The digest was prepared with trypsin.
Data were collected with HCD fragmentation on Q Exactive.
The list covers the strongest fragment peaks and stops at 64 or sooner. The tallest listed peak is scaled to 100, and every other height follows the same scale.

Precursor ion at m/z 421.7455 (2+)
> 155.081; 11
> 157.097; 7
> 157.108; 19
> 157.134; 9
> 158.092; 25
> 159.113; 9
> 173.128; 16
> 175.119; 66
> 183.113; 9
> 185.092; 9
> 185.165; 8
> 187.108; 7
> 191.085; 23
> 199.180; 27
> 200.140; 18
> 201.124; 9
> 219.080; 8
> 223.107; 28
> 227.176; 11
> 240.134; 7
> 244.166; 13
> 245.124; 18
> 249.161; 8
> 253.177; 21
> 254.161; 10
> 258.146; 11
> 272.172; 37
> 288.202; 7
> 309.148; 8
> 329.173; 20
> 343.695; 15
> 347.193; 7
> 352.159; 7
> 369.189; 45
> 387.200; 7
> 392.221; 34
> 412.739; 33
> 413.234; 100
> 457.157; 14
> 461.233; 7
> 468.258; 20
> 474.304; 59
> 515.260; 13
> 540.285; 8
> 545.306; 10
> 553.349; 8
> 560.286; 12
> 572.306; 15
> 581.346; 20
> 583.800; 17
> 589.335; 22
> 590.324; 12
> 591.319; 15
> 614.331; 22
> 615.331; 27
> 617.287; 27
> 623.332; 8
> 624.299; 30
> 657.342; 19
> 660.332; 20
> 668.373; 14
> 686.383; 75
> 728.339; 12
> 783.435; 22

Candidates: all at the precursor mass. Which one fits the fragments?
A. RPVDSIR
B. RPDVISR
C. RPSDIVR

RPDVISR (B). Matched b and y ions per candidate: 8 for A, 10 for B and 6 for C.

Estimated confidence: 0.99
Peak annotations:
157.108 y1-H2O
158.092 y1-NH3
173.128 int(IS-CO)
175.119 y1
183.113 int(IS-H2O)
201.124 int(IS)
245.124 y2-NH3
254.161 b2
343.695 y6++
352.159 b3-NH3
369.189 b3
412.739 prec-H2O++
413.234 prec-NH3++
468.258 b4
474.304 y4
553.349 a5
572.306 y5-NH3
581.346 b5
589.335 y5
668.373 b6
686.383 y6